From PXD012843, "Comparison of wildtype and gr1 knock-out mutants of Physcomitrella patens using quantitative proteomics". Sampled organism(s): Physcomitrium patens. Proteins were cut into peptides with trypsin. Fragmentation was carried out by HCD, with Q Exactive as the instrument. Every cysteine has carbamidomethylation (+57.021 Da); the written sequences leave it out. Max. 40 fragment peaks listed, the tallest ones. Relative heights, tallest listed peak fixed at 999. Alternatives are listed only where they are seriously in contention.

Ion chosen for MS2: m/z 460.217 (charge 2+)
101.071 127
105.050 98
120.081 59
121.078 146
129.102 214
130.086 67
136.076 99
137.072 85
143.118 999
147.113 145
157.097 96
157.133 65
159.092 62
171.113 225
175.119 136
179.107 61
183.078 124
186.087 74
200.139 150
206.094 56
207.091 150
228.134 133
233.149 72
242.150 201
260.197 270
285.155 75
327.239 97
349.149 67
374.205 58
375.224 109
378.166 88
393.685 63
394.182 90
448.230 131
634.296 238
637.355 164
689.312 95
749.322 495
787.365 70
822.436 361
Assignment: GIDGESWR
Reliability: very likely, 95%
Calculated monoisotopic mass: 918.4195 Da
Matched intensity: 37%
Bond coverage: 4 of 7
From protein: Uncharacterized protein (LOC112292928, A0A2K1JC80)
Taxon: Physcomitrium patens
Stretches of unproven order: G1-I2, G4-E5, S6-W7
Labelled peaks: 143.118 (a2); 749.322 (y6); 634.296 (y5); 171.113 (b2); 175.119 (y1); 448.230 (y3); 159.092 (immonium W)